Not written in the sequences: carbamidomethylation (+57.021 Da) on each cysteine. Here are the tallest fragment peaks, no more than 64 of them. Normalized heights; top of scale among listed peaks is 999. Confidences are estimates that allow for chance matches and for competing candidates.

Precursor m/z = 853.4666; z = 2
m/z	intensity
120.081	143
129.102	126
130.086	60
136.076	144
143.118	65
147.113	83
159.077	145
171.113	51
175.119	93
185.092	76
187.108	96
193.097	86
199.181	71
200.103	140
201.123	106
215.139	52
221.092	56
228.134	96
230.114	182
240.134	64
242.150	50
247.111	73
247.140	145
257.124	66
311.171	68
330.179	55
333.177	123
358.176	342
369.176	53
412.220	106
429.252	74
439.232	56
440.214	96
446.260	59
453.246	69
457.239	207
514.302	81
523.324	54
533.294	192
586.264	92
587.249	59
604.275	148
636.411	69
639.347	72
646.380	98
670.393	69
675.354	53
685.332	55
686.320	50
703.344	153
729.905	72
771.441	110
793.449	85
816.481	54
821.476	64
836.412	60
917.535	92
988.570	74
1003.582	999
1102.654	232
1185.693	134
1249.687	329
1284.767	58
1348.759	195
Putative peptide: TGAQVM[+15.9949]VPLFLSIGEK
Confidence: 85%
Alternative assignments: TGAQVM[+15.9949]VPLFISIGEK (15%)
Leucine and isoleucine cannot be told apart here.
Theoretical neutral mass: 1704.9120 Da; Precursor mass error: +3.9 ppm; Backbone bonds with an ion: 12 of 15; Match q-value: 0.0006; Neutral mass: 1704.919 Da
Annotation for the first candidate: 1003.582 = y9, 358.176 = b4, 1249.687 = y11, 1102.654 = y10, 457.239 = b5, 1348.759 = y12, 533.294 = y5, 230.114 = b3, 703.344 = b7, 604.275 = b6, 159.077 = b2, 120.081 = imm(F), 200.103 = int. AQ, 1185.693 = y11-CH4SO, 129.102 = y1-H2O, 333.177 = y3, 201.123 = int. LS, 646.380 = y6, 440.214 = b5-NH3, 228.134 = int. QV, 586.264 = b6-H2O, 793.449 = y7, 147.113 = y1, 247.111 = int. VM[+15.9949], 729.905 = y13-H2O 2+, 639.347 = b7-CH4SO, 257.124 = int. GAQ, 143.118 = int. IG-CO, 130.086 = y1-NH3, 446.260 = y4, 587.249 = b6-NH3, 439.232 = b5-H2O, 685.332 = b7-H2O, 330.179 = a4, 675.354 = a7, 171.113 = int. IG, 686.320 = b7-NH3

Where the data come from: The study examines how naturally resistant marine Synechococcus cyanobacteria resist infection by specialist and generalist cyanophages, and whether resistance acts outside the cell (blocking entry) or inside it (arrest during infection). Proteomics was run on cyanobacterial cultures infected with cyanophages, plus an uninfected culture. Protease for the digest: trypsin. Setup: Q Exactive, HCD.